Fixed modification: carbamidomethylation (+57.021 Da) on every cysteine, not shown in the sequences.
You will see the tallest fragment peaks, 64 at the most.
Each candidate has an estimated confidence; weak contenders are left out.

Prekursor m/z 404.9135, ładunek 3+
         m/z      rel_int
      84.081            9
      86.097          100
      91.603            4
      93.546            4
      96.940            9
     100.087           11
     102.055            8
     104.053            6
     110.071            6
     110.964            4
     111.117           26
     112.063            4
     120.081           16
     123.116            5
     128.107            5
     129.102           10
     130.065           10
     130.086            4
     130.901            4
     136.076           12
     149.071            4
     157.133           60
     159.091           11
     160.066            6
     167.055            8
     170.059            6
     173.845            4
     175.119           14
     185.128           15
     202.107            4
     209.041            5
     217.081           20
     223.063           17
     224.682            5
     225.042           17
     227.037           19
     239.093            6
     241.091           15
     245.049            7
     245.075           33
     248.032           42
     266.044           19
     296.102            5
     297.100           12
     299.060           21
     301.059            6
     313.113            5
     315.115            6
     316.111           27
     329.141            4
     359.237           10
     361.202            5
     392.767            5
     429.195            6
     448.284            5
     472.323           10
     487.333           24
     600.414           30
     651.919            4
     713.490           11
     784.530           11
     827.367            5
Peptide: ALDEALLAIRK, near certain
Modified residues: none
Explained intensity: 40%
Cleavages seen: 5 of 10
Source protein: Putative Cytochrome P450 (NITMOv2_0520, A0A0K2G7L5)
Location: 234-244
Measured neutral mass: 1211.719 Da
Peak labels:
84.081  imm K-NH3
86.097  imm L/I
102.055  imm E
129.102  y1-H2O
130.086  y1-NH3
157.133  a2
185.128  b2
316.111  internal DEA
392.767  y7²⁺
429.195  b4
448.284  y8-H2O²⁺
487.333  y4
600.414  y5
713.490  y6
784.530  y7

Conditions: The analysed material came from Nitrospira moscoviensis. Sample conditions: run type: fraction series; strain: M-1; genome: NZ_CP011801.1; material: cells; medium: NOB mineral salts medium with nitrite; setting: membrane bioreactor, steady state; extract: soluble protein fraction, high pH reversed-phase fractionated; fraction: high pH fraction 5. Protein digestion was performed with trypsin. Source instrument: Q Exactive.